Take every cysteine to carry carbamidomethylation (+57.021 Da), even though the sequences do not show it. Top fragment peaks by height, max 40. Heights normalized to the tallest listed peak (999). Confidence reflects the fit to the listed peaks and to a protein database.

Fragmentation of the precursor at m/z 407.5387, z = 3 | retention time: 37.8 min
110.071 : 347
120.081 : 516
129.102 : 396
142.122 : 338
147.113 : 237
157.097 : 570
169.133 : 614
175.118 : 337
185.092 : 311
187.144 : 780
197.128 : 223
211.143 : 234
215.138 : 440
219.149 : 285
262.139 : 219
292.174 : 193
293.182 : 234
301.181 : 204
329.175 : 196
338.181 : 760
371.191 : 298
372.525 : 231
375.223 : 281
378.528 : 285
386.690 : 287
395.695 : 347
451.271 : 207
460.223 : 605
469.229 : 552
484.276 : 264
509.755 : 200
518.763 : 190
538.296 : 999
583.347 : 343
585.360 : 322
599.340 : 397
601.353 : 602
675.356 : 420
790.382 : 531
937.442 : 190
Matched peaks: {"538.296": "y4", "338.181": "y2", "169.133": "internal PV-CO", "460.223": "y7-H2O 2+", "157.097": "a2", "469.229": "y7 2+", "790.382": "y6", "120.081": "F immonium", "675.356": "y5", "110.071": "H immonium", "395.695": "y6 2+", "175.118": "y1", "185.092": "b2", "386.690": "y6-H2O 2+", "378.528": "y9 3+", "197.128": "internal PV", "509.755": "y8-H2O 2+", "329.175": "y5-H2O 2+", "937.442": "y7", "518.763": "y8 2+"}
Putative peptide: SPVFN(deam)HSLYR, very strong, 99%
Mods: deamidation on N5
Molecular formula: C56H81N15O16
Theoretical neutral mass: 1219.5986 Da

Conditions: Organism of origin: Homo sapiens. The protease used was trypsin. Precursor fragmentation: HCD.